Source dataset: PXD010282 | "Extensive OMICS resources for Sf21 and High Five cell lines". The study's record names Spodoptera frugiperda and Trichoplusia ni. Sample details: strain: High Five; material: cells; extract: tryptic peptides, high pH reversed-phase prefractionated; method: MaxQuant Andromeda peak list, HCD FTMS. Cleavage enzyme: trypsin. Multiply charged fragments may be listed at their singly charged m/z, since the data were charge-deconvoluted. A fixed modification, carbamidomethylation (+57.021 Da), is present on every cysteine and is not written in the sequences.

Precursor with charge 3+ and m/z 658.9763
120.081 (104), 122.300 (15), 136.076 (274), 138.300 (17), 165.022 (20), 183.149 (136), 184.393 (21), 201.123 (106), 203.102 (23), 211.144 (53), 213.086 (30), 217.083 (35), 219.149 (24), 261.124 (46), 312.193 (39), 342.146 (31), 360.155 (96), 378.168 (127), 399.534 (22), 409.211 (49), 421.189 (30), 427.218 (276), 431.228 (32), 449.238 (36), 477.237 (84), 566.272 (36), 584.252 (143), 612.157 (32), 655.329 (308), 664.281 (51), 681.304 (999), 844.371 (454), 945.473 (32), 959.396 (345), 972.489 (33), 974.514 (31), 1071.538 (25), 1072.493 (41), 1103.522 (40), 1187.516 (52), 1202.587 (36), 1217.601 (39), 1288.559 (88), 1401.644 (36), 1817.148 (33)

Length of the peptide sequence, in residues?
Its length is 16 residues.

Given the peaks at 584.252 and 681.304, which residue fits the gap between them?
The residue mass of proline (P) is 97.053, which matches the gap of 97.052.

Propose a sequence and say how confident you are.
ETFVPLTDIDYPYMRD, confident

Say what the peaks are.
- y5, 681.304
- y6, 844.371
- y7, 959.396
- internal PLTDID, 655.329
- internal PLTD, 427.218
- Imm-Y, 136.076
- y4, 584.252
- internal PL-CO, 183.149
- b3, 378.168
- Imm-F, 120.081
- b3-H2O, 360.155
- y10, 1288.559
- b4, 477.237
- internal PL, 211.144
- y9, 1187.516
- y5-NH3, 664.281
- internal YP, 261.124
- internal PLT, 312.193
- y11, 1401.644
- internal TD, 217.083
- b2-H2O, 213.086
- y3, 421.189
- a2, 203.102

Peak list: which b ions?
b3 and b4.

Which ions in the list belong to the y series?
y3, y4, y5, y6, y7, y9, y10 and y11.

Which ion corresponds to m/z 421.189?
m/z 421.189 = y3; the last 3 residues (MRD), charge 1+.

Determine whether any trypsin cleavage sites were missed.
1 altogether: after R15.